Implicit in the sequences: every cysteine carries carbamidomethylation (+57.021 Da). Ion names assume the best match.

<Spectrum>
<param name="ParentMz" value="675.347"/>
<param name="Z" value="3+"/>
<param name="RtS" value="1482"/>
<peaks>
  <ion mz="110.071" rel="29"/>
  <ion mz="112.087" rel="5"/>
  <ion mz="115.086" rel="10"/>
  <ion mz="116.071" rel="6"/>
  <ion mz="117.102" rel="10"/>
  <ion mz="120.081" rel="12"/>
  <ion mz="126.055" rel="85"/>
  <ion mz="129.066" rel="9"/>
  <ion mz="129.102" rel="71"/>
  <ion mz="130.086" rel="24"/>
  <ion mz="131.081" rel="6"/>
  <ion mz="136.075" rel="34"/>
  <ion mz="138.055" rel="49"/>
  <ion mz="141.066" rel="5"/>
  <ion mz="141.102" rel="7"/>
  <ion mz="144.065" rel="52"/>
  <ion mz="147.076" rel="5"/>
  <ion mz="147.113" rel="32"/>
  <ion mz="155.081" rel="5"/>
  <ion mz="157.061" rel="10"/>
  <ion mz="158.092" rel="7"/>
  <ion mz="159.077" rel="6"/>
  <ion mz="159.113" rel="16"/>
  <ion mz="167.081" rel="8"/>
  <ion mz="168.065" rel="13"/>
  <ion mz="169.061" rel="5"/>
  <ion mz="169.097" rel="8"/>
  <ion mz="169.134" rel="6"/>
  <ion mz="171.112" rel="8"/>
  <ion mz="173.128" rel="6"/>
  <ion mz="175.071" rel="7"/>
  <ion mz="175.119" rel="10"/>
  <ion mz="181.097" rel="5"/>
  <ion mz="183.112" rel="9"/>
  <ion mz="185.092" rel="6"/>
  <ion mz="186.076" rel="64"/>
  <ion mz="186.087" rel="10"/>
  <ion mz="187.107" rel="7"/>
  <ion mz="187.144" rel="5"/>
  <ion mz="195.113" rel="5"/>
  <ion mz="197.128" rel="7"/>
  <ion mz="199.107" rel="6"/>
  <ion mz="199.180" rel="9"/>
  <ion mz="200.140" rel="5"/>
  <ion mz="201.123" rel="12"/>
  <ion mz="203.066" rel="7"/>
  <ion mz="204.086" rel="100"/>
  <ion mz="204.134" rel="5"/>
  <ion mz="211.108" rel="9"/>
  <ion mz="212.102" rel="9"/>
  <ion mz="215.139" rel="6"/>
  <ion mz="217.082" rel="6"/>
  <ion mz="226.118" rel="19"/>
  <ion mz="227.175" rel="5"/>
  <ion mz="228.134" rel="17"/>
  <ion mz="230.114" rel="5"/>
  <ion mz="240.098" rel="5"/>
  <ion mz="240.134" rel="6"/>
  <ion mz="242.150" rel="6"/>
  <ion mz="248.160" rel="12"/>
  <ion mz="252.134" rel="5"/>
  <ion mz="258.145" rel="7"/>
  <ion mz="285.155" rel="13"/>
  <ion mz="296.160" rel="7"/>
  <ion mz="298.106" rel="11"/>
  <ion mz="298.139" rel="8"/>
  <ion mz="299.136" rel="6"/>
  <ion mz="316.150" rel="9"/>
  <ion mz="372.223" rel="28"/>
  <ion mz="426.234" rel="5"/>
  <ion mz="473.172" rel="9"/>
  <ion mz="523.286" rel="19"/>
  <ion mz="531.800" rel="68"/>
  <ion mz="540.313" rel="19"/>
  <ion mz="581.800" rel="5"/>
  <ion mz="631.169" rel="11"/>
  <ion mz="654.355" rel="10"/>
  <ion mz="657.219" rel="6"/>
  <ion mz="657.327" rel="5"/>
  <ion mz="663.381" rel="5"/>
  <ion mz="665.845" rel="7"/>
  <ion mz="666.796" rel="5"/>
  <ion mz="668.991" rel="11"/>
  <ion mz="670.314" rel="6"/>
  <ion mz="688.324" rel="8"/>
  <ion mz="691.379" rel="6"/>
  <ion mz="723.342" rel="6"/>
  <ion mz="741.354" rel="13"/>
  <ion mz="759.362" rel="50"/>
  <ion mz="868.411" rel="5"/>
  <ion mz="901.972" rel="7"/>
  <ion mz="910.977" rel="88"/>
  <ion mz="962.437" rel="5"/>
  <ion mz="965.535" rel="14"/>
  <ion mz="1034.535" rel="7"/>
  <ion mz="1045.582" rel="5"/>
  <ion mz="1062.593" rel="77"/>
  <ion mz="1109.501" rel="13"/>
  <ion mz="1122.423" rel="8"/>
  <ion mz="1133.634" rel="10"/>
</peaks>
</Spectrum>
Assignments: 147.113 y1 | 372.223 y3 | 540.313 y5 | 654.355 y6 | 965.535 y9 | 1062.593 y10 | 531.800 y10^2+ | 1133.634 y11 | 228.134 b2 | 285.155 b3 | 688.324 b8 | 759.362 b9 | 129.102 y1-H2O | 130.086 y1-NH3 | 258.145 y2-NH3 | 426.234 y4-NH3 | 523.286 y5-NH3 | 211.108 b2-NH3 | 670.314 b8-H2O | 741.354 b9-H2O | 200.140 a2 | 138.055 ox HexNAc fragment | 144.065 ox HexNAc fragment | 168.065 ox HexNAc-2H2O | 186.076 ox HexNAc-H2O | 204.086 ox HexNAc | 910.977 Y0^2+ | 129.066 internal-GA | 131.081 internal-AS-CO | 141.066 internal-AS-H2O | 141.102 internal-AP-CO | 147.076 internal-SS-CO | 157.061 internal-SS-H2O | 158.092 internal-QG-CO | 159.077 internal-AS | 169.097 internal-AP | 171.112 internal-PT-CO | 175.071 internal-SS | 181.097 internal-PT-H2O | 186.087 internal-QG | 187.144 internal-TL-CO | 195.113 internal-PP | 197.128 internal-TL-H2O | 199.107 internal-PT | 212.102 internal-NP | 215.139 internal-TL | 226.118 internal-PQ | 230.114 internal-SAA | 240.134 internal-AAP | 296.160 internal-PPT
Peptide: VQGASSSAAPPTLNPAPQK + O-linked sugar of composition HexNAc1 (+203.079 Da) (site open), 90%

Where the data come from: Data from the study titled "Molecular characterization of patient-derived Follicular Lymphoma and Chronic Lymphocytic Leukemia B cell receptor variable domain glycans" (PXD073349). Taxonomy: Homo sapiens. Sample details: material: B cell receptor immunoglobulin (gel band); isotype: IgG. The digest was prepared with trypsin. Acquired on Orbitrap Exploris 480.